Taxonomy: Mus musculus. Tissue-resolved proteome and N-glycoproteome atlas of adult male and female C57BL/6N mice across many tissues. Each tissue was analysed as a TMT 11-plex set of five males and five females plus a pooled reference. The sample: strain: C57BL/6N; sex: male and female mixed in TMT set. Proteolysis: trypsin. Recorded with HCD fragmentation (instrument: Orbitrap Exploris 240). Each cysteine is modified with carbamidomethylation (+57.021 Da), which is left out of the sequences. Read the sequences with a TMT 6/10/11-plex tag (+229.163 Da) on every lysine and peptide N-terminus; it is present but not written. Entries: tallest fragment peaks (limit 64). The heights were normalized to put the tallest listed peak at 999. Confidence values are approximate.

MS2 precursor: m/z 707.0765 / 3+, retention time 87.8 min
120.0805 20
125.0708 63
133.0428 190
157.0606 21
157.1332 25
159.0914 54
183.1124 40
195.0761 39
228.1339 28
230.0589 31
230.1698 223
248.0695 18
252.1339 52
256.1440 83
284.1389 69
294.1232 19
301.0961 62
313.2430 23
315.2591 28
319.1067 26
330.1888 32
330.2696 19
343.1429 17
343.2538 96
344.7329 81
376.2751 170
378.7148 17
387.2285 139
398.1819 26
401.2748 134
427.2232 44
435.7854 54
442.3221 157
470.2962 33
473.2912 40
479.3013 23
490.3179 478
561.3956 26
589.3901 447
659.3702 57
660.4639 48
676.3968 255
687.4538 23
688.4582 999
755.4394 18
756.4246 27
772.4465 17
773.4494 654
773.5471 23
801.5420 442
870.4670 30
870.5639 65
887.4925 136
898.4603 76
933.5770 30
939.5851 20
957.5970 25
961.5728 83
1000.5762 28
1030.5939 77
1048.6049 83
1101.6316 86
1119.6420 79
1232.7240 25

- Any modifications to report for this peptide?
  No, nothing to report.

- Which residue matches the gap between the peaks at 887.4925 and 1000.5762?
  The peaks are 113.0837 apart, matching leucine or isoleucine (L/I) with residue mass 113.0841.

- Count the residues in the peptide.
  Peptide length = 14 residues.

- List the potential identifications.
  IVFVLCSALNPWNK, 99%

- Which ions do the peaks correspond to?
  - 688.4582: b4
- 773.4494: y4
- 490.3179: y2
- 589.3901: b3
- 801.5420: b5
- 676.3968: y3
- 230.1698: intact tag
- 133.0428: Imm-C(cam)
- 376.2751: y1
- 442.3221: b2
- 387.2285: y4++
- 887.4925: y5
- 343.2538: b1
- 1101.6316: b8-H2O
- 961.5728: b6
- 256.1440: internal PW-CO
- 1048.6049: b7
- 1119.6420: b8
- 1030.5939: b7-H2O
- 284.1389: internal PW
- 301.0961: internal CSA-H2O
- 659.3702: y3-NH3
- 159.0914: Imm-W
- 660.4639: a4
- 473.2912: y2-NH3
- 330.1888: y3-NH3++
- 230.0589: internal CS-H2O
- 933.5770: a6
- 870.4670: y5-NH3
- 1000.5762: y6
- 228.1339: internal LN
- 315.2591: a1
- 756.4246: y4-NH3
- 561.3956: a3
- 398.1819: internal NPW
- 319.1067: internal CSA
- 1232.7240: b9
- 773.5471: a5
- 120.0805: Imm-F
- 755.4394: y4-H2O
- 248.0695: internal CS
- 378.7148: y4-NH3++

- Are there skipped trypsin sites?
  None were missed.

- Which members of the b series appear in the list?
  b1, b2, b3, b4, b5, b6, b7, b8 and b9.